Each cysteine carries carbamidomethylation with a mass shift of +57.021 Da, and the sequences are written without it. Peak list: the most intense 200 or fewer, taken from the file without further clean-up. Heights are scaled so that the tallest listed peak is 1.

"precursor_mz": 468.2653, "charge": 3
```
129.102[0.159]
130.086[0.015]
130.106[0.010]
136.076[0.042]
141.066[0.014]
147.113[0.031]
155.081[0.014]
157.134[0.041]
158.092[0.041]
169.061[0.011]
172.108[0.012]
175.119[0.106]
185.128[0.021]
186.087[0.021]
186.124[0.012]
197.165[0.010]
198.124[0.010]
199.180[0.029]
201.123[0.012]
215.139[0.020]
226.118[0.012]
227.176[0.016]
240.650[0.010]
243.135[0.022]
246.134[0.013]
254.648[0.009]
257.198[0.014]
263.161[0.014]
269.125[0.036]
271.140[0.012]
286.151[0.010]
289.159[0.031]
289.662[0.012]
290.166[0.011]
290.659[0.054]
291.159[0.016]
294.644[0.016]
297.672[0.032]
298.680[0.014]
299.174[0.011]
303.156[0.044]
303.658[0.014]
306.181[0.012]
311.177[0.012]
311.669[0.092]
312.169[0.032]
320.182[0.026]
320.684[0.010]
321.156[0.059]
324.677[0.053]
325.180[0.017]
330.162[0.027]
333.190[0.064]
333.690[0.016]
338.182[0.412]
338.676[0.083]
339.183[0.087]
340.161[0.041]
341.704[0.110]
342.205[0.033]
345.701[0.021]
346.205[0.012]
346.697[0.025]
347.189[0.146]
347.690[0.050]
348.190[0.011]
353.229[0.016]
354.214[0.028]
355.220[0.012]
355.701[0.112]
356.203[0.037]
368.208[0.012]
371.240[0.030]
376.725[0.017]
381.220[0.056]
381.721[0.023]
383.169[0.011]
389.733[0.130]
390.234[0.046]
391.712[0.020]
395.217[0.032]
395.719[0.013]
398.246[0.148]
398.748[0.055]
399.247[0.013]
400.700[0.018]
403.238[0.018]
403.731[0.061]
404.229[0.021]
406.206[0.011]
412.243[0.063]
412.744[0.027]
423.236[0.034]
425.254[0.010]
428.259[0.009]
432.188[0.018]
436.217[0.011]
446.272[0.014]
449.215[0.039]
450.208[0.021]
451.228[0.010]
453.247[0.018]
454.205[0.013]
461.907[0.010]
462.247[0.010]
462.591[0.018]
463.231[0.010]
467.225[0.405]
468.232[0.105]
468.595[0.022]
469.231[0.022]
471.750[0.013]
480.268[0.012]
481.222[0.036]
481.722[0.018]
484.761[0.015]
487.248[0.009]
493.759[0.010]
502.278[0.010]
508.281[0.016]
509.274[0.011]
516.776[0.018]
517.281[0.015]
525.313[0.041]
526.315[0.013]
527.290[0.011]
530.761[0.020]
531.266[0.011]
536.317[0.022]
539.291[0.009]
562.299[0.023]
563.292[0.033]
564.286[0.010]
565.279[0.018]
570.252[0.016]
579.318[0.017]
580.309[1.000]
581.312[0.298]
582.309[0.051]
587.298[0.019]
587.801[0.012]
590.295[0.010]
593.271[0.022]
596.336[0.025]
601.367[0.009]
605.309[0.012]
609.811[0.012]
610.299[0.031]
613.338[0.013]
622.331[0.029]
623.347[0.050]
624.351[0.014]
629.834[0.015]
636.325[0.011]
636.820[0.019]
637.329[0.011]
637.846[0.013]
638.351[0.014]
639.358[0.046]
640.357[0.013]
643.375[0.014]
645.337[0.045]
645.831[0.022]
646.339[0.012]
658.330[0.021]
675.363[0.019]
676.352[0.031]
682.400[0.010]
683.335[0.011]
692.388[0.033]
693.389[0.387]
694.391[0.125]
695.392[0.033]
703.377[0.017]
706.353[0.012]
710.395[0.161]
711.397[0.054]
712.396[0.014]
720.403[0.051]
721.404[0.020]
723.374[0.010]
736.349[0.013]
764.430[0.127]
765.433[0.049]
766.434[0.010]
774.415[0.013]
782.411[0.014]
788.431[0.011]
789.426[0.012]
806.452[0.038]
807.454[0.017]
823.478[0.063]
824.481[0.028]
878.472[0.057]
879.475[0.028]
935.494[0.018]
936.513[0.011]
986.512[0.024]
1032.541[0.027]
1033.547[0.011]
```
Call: KKNPGNALLEYR (high, 99%)
Error: +0.9 ppm; Precursor neutral mass: 1401.774 Da; Order not shown by the fragments: L9-E10
Fragment matches:
ion	m/z
y(1)+ +R	175.119
y(2)+ +Y	338.182
y(4)+ +LE	580.309
y(4)++	290.659
y(5)+ +L	693.389
y(6)+ +A	764.430
y(7)+ +N	878.472
y(8)+ +G	935.494
y(9)+ +P	1032.541
y(9)++	516.776
y(11)++ +KN	637.846
b(2)+ +KK	257.198
b(2)++	129.102
b(3)+ +N	371.240
b(3)++	186.124
b(5)+ +PG	525.313
b(5)++	263.161
b(6)+ +N	639.358
b(6)++	320.182
b(7)+ +A	710.395
b(7)++	355.701
b(8)+ +L	823.478
b(8)++	412.243
y(1)-NH3+	158.092
y(2)-NH3+	321.156
y(3)-H2O+	449.215
y(4)-H2O+	562.299
b(3)-H2O+	353.229
b(3)-NH3+	354.214
b(5)-NH3++	254.648
b(6)-NH3+	622.331
b(6)-H2O++	311.177
b(6)-NH3++	311.669
b(7)-H2O+	692.388
b(7)-H2O++	346.697
b(7)-NH3++	347.189
b(8)-NH3+	806.452
b(8)-H2O++	403.238
b(8)-NH3++	403.731
a(7)+	682.400
parent-NH3+++	462.591
internal PG	155.081
internal AL-CO	157.134
internal AL	185.128
internal NA	186.087
internal LL-CO	199.180
internal LE-CO	215.139
internal LL	227.176
internal LE	243.135
internal NPG	269.125
internal NAL	299.174
internal PGNA	340.161
internal NPGN	383.169
internal PGNAL	453.247
immonium Y	136.076
y(4)++ iso1	291.159
b(6)-NH3++ iso1	312.169
b(6)++ iso1	320.684
y(2)+ iso1	339.183
b(7)-NH3++ iso1	347.690
b(7)-NH3++ iso2	348.190
b(3)-NH3+ iso1	355.220
b(7)++ iso1	356.203
b(8)-NH3++ iso1	404.229
b(8)++ iso1	412.744
y(9)++ iso1	517.281
b(5)+ iso1	526.315
y(4)+ iso1	581.312
y(11)++ iso1	638.351
b(6)+ iso1	640.357
y(5)+ iso1	694.391
y(5)+ iso2	695.392
b(7)+ iso1	711.397
b(7)+ iso2	712.396
y(6)+ iso1	765.433
y(6)+ iso2	766.434
b(8)-NH3+ iso1	807.454
b(8)+ iso1	824.481
y(7)+ iso1	879.475
y(9)+ iso1	1033.547

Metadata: Origin (species): Arabidopsis thaliana. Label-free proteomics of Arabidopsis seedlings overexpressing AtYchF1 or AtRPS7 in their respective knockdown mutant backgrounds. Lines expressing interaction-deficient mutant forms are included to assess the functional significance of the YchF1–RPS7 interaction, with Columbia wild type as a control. Recorded for this sample: material: whole seedlings; time: 11 days old. Protein cleavage by trypsin. The mass spectrometer used was Orbitrap Fusion Lumos, with HCD as the fragmentation method.